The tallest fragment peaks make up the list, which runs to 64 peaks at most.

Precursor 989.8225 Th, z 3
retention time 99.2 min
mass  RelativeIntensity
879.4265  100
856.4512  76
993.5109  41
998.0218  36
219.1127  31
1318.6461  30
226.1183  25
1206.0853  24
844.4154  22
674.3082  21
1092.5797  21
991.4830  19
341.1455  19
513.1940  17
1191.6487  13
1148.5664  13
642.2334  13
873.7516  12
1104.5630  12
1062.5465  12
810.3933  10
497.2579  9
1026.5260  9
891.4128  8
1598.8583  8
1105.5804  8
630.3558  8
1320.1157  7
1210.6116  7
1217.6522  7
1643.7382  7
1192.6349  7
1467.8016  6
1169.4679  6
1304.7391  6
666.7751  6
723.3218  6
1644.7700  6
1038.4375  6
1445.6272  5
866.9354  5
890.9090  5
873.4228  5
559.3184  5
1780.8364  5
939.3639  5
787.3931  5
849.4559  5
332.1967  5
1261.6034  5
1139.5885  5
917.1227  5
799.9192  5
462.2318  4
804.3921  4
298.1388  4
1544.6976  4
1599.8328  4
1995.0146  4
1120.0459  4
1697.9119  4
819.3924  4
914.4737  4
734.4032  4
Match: FAIPQDGDEPAEVMYLVVHPEAPTSVR
Estimated confidence: 99%
Elemental formula: C133H203N33O42S
Mass error: -0.9 ppm
Bond coverage: 17 of 26
Organism: Paracoccus denitrificans
Neutral mass: 2966.446 Da
Ions assigned: y24(3+) = 879.4265, y8 = 856.4512, y9 = 993.5109, y18(2+) = 998.0218, b2 = 219.1127, y24(2+) = 1318.6461, internal-PQ = 226.1183, y22(2+) = 1206.0853, y10 = 1092.5797, internal-PQD = 341.1455, internal-PQDGD = 513.1940, y11 = 1191.6487, y21(2+) = 1148.5664, internal-PQDGDE = 642.2334, y19(2+) = 1062.5465, y9(2+) = 497.2579, y14 = 1598.8583, y6 = 630.3558, y13 = 1467.8016, y12 = 1304.7391, y5 = 559.3184, y15(2+) = 849.4559, b3 = 332.1967, y23-NH3(2+) = 1261.6034, y25(3+) = 917.1227, y14(2+) = 799.9192, internal-EPA = 298.1388, y18 = 1995.0146, y20(2+) = 1120.0459, y15 = 1697.9119, y13(2+) = 734.4032

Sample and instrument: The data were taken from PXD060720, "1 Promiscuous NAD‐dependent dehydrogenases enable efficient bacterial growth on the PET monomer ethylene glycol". Organism(s): Paracoccus denitrificans SD1. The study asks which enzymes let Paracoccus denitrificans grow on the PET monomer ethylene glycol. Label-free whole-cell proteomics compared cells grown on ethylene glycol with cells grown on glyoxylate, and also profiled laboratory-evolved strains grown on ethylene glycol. The sample: material: cells. Digest: trypsin. Tandem mass spectra were obtained on Orbitrap Exploris 480 by means of HCD fragmentation.